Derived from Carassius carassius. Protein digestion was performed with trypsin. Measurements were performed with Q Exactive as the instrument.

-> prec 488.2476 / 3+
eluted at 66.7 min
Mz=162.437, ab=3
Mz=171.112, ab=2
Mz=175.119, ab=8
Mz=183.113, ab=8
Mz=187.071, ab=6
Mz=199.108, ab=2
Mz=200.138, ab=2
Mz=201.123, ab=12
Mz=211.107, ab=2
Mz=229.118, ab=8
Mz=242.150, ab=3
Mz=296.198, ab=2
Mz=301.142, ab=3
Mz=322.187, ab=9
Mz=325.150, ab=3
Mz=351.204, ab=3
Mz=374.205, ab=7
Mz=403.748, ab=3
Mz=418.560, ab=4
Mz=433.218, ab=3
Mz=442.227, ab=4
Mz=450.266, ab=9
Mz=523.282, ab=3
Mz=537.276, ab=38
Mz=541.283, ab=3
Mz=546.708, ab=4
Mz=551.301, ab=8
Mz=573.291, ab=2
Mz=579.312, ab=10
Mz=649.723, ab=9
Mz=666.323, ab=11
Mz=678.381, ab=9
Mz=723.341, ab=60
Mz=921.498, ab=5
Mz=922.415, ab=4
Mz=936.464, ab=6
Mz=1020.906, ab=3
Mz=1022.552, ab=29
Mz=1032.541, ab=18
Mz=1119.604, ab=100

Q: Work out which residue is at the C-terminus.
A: R (arginine).

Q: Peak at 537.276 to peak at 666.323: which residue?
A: Spacing 129.047 -> glutamate (E), residue mass 129.043.

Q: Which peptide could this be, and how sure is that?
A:
- ADIQVGGVGESQFR [very strong]

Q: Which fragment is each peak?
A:
723.341,y6
537.276,y4
666.323,y5
322.187,y2
175.119,y1
187.071,b2
325.150,y5-NH3++
433.218,y3-NH3
573.291,y11-H2O++
Apparently also in the isolation window: EVIPTDKVEVGFK, 3+, precursor 487.60. Ions: b2 229.118, y3 351.204, y5 579.312, y6 678.381, y8 921.498, y9 1022.552, y10 1119.604